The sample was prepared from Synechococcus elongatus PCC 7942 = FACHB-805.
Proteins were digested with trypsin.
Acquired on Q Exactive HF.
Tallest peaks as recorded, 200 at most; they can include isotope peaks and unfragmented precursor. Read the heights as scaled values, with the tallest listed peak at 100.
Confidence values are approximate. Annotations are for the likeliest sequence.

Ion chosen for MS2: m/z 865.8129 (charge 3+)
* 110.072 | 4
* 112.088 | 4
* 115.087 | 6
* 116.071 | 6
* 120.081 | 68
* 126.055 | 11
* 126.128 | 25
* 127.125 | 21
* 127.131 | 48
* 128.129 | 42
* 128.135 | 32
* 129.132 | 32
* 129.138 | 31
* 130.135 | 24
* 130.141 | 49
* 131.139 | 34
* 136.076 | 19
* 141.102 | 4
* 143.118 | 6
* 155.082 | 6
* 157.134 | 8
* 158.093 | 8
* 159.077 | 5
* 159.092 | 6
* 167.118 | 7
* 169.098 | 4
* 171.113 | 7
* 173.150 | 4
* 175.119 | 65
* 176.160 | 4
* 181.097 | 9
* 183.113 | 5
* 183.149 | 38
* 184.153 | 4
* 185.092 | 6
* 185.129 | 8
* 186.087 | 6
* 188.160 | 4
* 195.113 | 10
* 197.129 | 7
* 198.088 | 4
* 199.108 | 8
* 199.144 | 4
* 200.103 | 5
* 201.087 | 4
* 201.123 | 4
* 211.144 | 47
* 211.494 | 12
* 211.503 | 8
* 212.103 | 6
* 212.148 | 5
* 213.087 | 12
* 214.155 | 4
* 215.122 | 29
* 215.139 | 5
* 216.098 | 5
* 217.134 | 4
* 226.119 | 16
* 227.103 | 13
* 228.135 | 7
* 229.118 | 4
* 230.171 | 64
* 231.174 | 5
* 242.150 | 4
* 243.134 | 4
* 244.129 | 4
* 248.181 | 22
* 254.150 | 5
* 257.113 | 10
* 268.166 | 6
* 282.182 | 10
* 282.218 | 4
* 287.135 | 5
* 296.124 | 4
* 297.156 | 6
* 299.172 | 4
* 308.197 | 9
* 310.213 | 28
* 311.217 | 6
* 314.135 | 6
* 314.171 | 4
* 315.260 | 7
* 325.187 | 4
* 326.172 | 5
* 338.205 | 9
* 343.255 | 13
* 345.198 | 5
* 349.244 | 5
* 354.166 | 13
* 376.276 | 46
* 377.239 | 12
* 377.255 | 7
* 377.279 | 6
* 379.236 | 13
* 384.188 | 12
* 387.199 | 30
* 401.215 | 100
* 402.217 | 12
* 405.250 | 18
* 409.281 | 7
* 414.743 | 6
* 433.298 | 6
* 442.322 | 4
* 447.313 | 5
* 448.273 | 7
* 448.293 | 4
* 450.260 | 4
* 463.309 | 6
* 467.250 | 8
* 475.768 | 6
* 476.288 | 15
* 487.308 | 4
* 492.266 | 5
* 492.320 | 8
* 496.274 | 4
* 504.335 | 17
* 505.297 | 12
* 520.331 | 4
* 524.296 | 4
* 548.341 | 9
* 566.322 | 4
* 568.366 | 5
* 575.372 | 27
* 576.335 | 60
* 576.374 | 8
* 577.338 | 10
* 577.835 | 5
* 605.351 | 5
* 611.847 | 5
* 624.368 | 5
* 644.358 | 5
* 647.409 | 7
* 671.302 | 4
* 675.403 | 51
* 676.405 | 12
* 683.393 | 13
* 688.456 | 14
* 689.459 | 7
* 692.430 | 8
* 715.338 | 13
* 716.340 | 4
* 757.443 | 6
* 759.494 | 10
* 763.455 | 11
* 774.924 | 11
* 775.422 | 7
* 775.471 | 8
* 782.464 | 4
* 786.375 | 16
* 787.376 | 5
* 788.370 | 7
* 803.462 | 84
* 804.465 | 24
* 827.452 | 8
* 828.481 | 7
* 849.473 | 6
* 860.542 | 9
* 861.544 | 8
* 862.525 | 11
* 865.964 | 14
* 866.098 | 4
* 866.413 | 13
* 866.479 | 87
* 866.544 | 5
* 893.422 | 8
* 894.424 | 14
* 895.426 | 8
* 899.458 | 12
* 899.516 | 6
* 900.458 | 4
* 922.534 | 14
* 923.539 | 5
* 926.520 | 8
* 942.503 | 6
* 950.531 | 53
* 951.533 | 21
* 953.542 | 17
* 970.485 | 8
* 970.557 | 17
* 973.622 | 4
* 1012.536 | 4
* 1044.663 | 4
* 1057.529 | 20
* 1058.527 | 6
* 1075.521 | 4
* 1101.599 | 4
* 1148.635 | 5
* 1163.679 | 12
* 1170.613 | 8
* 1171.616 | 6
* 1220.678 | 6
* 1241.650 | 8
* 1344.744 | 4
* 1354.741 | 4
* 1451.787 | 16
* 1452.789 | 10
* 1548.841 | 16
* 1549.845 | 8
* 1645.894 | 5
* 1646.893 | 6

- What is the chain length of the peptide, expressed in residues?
  Peptide length = 23 residues.

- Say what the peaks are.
  * 401.215 = y3
* 803.462 = b6
* 120.081 = imm(F)
* 175.119 = y1
* 230.171 = whole tag
* 576.335 = b4
* 950.531 = b7
* 675.403 = b5
* 130.141 = reporter ion
* 127.131 = reporter ion
* 211.144 = int(PL)
* 128.129 = reporter ion
* 183.149 = int(PL-CO)
* 131.139 = reporter ion
* 129.132 = reporter ion
* 128.135 = reporter ion
* 129.138 = reporter ion
* 126.128 = reporter ion
* 130.135 = reporter ion
* 804.465 = b6 iso1
* 127.125 = reporter ion
* 951.533 = b7 iso1
* 1057.529 = y10
* 405.250 = int(PPPL)
* 786.375 = y7
* 1451.787 = y14
* 1548.841 = y15
* 476.288 = int(PPPLA)
* 922.534 = a7
* 715.338 = y6
* 379.236 = int(PPLA)
* 227.103 = int(PE)
* 213.087 = int(DP)
* 899.458 = y8
* 402.217 = y3 iso1
* 505.297 = b3
* 676.405 = b5 iso1
* 377.239 = b1
* 384.188 = y3-NH3
* 774.924 = y15²⁺
* 577.338 = b4 iso1
* 1452.789 = y14 iso1
* 195.113 = int(PP)
* 282.182 = int(PLA)
* 308.197 = int(PPL)
* 548.341 = a4
* 1170.613 = y11
* 185.129 = int(LA)
* 158.093 = y1-NH3
* 199.108 = int(PE-CO)
* 157.134 = int(LA-CO)
* 775.471 = a6
* 1549.845 = y15 iso1
* 492.320 = int(PPLAL)
* 1241.650 = y12
* 448.273 = b2
* 775.422 = y15²⁺ iso1
* 228.135 = int(VQ)
* 647.409 = a5
* 167.118 = int(PP-CO)
* 171.113 = int(AV)
* 143.118 = int(AV-CO)
* 1171.616 = y11 iso1
* 1646.893 = y16 iso1
* 185.092 = int(DP-CO)
* 1058.527 = y10 iso1
* 1645.894 = y16
* 159.077 = int(SA)
* 349.244 = a1
* 287.135 = y2-NH3
* 200.103 = int(AQ)
* 787.376 = y7 iso1
* 183.113 = int(LS-H2O)
* 231.174 = whole tag iso1
* 923.539 = a7 iso1
* 112.088 = imm(R-NH3)
* 900.458 = y8 iso1
* 201.123 = int(LS)
* 299.172 = int(AVQ)
* 1354.741 = y13
* 184.153 = int(PL-CO) iso1
* 716.340 = y6 iso1

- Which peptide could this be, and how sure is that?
  (tmt)-FAGAVQFPPPLALSAIAAQDPER (very strong, 99%)

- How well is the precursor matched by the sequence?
  The expected m/z is 865.8093, making the error +4.2 ppm.

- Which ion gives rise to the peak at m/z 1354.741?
  The peak at m/z 1354.741 belongs to y13, i.e. the last 13 residues (LALSAIAAQDPER), charge 1+.

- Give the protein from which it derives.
  beta-N-acetylhexosaminidase (Synpcc7942_0354, Q31RD3), residues 98 to 120; number of other genes with the same peptide: 1.

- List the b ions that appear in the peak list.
  b1, b2, b3, b4, b5, b6 and b7.